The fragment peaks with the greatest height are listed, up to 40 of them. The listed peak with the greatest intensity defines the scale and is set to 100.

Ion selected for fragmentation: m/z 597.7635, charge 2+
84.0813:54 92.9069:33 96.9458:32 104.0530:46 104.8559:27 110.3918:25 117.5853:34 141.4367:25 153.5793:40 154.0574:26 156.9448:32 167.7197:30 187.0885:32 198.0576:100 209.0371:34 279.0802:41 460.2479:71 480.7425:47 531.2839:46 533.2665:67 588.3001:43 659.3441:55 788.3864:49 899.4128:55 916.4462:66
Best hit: MM(ox)QEQAPTSR 55%; M(ox)MQEQAPTSR 45%
Localization is not certain.
Protein match: Pup deamidase/depupylase (dop, A0A0K2GGI6) | Protein's organism: Nitrospira moscoviensis
Assigned peaks (first sequence):
| m/z | ion |
|---|---|
| 104.0530 | imm(M) |
| 279.0802 | b2 |
| 460.2479 | y4 |
| 531.2839 | y5 |
| 659.3441 | y6 |
| 788.3864 | y7 |
| 899.4128 | y8-NH3 |
| 916.4462 | y8 |

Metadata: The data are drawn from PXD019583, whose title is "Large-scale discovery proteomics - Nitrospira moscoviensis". Biological source: Nitrospira moscoviensis. The sample: run type: fraction series; strain: M-1; genome: NZ_CP011801.1; material: cells; medium: NOB mineral salts medium with nitrite; setting: membrane bioreactor, steady state; extract: soluble protein fraction, high pH reversed-phase fractionated; fraction: high pH fraction 2. Enzymatic digestion was performed using trypsin. Data were collected on Q Exactive.